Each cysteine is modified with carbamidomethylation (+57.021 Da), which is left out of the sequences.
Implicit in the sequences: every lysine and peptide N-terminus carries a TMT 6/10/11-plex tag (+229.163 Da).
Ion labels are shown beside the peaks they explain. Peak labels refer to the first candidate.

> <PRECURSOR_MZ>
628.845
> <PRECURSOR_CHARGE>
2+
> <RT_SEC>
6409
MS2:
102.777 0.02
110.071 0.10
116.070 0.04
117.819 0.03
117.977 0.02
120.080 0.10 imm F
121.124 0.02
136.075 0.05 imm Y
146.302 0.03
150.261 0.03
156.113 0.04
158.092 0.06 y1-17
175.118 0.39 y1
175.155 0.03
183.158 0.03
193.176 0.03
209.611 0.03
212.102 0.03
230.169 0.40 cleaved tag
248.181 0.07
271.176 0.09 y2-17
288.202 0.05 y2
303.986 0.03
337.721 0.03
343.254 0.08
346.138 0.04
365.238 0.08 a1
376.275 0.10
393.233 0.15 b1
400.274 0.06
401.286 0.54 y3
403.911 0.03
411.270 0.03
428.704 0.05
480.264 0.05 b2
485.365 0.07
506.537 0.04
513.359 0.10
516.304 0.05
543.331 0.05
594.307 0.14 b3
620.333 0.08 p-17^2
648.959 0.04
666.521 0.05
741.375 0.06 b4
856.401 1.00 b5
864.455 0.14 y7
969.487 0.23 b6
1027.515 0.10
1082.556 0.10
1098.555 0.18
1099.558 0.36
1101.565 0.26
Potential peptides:
- YSNFDILR, 99%
Mods: only the fixed ones
Calculated monoisotopic mass: 1255.6764 Da
Backbone bonds with an ion: 7 of 7
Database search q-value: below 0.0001
Protein match: Neprilysin (MME, A0ABI7WS94)
Organism: Felis catus
Neutral mass: 1255.675 Da

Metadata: Origin (species): Felis catus. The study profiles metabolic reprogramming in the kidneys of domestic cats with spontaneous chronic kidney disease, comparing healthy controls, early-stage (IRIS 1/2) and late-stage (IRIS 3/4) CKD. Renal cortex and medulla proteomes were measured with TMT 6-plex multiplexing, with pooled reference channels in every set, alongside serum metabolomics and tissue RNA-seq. The sample: material: kidney cortex. The protease used was trypsin. Spectra from Orbitrap Fusion Lumos.